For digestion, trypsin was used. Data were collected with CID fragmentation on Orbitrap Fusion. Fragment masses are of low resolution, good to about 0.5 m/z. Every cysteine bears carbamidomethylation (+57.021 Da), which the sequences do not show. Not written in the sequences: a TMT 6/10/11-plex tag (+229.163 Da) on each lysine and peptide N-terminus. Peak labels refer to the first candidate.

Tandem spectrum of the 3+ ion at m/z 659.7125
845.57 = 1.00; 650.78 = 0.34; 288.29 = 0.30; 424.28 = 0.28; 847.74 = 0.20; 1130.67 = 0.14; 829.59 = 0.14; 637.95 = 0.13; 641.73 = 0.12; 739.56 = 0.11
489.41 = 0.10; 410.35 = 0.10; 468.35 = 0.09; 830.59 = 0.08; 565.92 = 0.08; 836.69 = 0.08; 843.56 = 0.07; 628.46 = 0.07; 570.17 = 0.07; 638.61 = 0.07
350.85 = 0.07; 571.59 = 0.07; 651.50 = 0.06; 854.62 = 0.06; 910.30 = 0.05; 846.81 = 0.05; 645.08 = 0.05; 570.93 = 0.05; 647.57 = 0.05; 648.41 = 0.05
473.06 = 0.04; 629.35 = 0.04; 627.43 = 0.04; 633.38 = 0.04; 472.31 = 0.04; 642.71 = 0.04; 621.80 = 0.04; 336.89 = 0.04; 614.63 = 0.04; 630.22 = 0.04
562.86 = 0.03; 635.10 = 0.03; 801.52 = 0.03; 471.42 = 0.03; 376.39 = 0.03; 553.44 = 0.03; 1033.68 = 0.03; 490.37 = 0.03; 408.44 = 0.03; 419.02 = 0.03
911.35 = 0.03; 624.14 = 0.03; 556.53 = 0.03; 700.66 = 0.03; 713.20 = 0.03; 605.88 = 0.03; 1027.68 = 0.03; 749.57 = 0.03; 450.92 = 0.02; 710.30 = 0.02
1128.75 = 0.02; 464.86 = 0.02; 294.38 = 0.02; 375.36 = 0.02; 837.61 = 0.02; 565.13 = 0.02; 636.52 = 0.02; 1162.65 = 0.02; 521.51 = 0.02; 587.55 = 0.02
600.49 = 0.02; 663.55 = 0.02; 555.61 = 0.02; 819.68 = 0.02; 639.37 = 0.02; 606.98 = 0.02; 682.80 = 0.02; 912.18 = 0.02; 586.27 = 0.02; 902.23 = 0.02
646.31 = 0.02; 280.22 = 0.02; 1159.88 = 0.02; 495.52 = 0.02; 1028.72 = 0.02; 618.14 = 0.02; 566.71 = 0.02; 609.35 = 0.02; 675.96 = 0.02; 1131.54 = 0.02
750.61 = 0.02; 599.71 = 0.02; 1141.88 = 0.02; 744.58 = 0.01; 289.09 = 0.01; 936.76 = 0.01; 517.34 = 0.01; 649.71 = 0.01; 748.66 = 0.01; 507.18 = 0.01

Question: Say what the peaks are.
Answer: 288.29 [y2], 1033.68 [y9], 1130.67 [y10], 565.92 [y10 2+], 700.66 [b2], 847.74 [b3], 424.28 [b3 2+], 1128.75 [b6], 565.13 [b6 2+], 739.56 [b9 2+], 845.57 [b11 2+], 829.59 [b3-H2O], 830.59 [b3-H2O isotope], 1131.54 [y10 isotope]

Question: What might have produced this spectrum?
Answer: KLFPPSADYPDLR (0.99)